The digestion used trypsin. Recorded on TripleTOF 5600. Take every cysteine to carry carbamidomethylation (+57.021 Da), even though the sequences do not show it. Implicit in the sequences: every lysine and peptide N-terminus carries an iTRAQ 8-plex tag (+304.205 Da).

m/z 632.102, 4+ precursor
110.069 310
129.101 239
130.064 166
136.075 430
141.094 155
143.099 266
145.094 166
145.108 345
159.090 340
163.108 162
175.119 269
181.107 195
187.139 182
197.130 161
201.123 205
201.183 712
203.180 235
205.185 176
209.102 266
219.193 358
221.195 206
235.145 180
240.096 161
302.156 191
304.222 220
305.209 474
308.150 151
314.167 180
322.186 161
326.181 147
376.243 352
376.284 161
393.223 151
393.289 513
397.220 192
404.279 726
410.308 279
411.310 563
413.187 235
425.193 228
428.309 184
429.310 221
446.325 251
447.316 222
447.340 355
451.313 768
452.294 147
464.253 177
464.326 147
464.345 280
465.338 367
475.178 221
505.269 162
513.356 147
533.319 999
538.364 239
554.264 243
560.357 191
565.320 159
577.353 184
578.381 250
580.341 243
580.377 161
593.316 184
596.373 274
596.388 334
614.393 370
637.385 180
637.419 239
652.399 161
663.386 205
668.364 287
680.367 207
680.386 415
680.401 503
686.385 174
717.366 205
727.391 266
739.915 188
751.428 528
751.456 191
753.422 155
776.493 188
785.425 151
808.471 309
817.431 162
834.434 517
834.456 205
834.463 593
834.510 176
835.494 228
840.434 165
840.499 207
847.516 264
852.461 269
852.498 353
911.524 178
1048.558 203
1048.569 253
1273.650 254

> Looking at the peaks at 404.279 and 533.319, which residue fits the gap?
Observed 129.040, residue mass 129.043, matched to glutamate (E).

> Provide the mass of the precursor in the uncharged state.
It comes to 2524.379 Da, via (m/z − 1.00728) × 4.

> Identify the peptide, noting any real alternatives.
VEFATLQEALAHALM[+15.9949]EK - 99%

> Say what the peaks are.
imm. H 110.069, tag ion 305.209, internal-EAL 314.167, internal-LAH 322.186, a(1) 376.284, internal-ALAH 393.223, b(1) 404.279, y(1) 451.313, b(2) 533.319, a(3) 652.399, b(3) 680.386, y(3) 727.391, b(4) 751.428, b(13)-H2O++ 834.456, b(5)-H2O 834.463, y(5)-CH4SO 847.516, b(5) 852.461, y(5) 911.524, y(6) 1048.569

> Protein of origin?
Nuclear mitotic apparatus protein 1 N-terminal hook domain-containing protein (NUMA1, A0ABI8A9V2), residues 1042 to 1058.

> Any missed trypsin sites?
None present.